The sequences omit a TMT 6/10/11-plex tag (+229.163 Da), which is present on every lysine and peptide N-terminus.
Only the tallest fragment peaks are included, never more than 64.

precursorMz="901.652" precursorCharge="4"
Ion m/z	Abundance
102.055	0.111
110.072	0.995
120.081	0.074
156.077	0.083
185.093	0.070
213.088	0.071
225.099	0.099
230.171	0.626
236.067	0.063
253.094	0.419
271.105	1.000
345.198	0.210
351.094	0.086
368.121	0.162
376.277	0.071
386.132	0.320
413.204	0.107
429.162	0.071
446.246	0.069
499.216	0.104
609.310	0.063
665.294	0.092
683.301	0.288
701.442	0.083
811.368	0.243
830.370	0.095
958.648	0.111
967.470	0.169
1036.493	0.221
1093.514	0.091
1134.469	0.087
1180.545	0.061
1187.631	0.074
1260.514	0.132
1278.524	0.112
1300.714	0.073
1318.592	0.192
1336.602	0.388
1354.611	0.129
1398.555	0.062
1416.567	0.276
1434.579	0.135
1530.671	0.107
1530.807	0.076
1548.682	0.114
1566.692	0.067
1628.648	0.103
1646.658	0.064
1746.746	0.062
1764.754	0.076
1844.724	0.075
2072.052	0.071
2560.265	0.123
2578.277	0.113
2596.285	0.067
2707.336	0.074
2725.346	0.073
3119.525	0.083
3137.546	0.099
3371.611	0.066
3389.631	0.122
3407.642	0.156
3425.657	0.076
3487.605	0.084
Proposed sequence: DTYSDRSGSSS[Phospho]PDS[Phospho]EITELKFPSIN[Deamidated]HD (good)
Modifications: phosphorylation on S11, phosphorylation on S14 and deamidation on N25
Molecular formula: C141[13C]8H231N35[15N]2O62P2
Calculated monoisotopic mass: 3602.5745 Da
Explained intensity: 64%
Bond coverage: 13 of 26
From protein: CTP synthase 1 (CTPS1, P17812)
Observed mass: 3602.579 Da
Assignments: y_2 = 271.11, y_3 = 386.13, y_4 = 499.22, y_6 = 683.30, y_7 = 830.37, y_8 = 1187.63, y_9 = 1300.71, y_11 = 1530.81, b_1 = 345.20, b_2 = 446.25, b_3 = 609.31, b_5 = 811.37, b_6 = 967.47, y_2-18 = 253.09, y_3-18 = 368.12, y_6-18 = 665.29, b_7-18 = 1036.49, b_8-18 = 1093.51, b_9-18 = 1180.55, b_11-98 = 1354.61, b_11-18 = 1434.58, b_13-98 = 1566.69, b_13-18 = 1646.66, PS internal = 185.09, PD internal = 213.09, PSIN[Deamidated] internal = 413.20, TELK internal = 701.44, immonium E = 102.06, immonium H = 110.07, immonium F = 120.08, intact tag = 230.17

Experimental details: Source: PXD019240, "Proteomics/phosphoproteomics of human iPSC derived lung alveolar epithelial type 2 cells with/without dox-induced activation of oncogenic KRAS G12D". Sample organism: Homo sapiens. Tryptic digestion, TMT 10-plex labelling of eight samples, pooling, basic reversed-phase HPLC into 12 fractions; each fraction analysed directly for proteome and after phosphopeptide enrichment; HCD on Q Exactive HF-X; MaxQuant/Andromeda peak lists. The sample: strain: iPSC line with NKX2-1 GFP and SFTPC tdTomato reporters; material: iPSC-derived alveolar epithelial type 2 cells; genotype: doxycycline-inducible KRAS G12D in AAVS1; extract: phosphopeptide enrichment; tmt mix: doxycycline vs vehicle. Proteins were digested with trypsin. The instrument used was Q Exactive HF-X. The peak lists were processed by MaxQuant, which moves fragments of known charge to their 1+ m/z.